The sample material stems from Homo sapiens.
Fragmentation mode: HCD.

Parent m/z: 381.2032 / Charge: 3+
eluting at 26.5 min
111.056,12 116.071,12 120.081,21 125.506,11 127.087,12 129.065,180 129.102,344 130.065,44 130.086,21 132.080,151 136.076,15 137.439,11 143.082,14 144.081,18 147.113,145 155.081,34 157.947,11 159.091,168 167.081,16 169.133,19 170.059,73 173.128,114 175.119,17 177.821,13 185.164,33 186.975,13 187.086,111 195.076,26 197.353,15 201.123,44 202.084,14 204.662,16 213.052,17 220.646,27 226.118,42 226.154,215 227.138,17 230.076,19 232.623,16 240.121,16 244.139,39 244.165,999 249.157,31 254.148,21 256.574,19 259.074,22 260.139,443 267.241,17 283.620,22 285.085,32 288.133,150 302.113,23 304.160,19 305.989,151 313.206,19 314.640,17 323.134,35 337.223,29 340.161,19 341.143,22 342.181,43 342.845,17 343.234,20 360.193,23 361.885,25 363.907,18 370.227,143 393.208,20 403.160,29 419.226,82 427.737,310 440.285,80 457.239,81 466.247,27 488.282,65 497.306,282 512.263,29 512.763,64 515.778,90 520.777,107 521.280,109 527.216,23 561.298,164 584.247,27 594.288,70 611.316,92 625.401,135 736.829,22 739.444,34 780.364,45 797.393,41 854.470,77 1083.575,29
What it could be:
1) TWDNKGPVPK | 99%
PTMs: none | Chemical formula: C52H80N14O15 | Calculated mass: 1140.5928 Da | Precursor error: -4.4 ppm | Matched intensity: 62% | Cleavages seen: 9 of 9 | Observed mass: 1140.588 Da | Order not fixed by the main ion series: none
Peak annotations:
ion	m/z
internal GP-CO	127.087
y1-H2O	129.102
y1-NH3	130.086
y1	147.113
internal GP	155.081
immonium W	159.091
internal DN-CO	202.084
y4++	220.646
y2-H2O	226.154
y2-NH3	227.138
internal DN	230.076
y2	244.165
y5++	249.157
internal GPV	254.148
a2	260.139
b2	288.133
internal WD	302.113
y6++	313.206
b5-NH3++	314.640
y3	343.234
y7++	370.227
b3	403.160
y8-NH3++	419.226
y8++	427.737
y4	440.285
y5	497.306
y9-NH3++	512.263
y9++	520.777
y9++ isotope	521.280
y6	625.401
y7	739.444
y8	854.470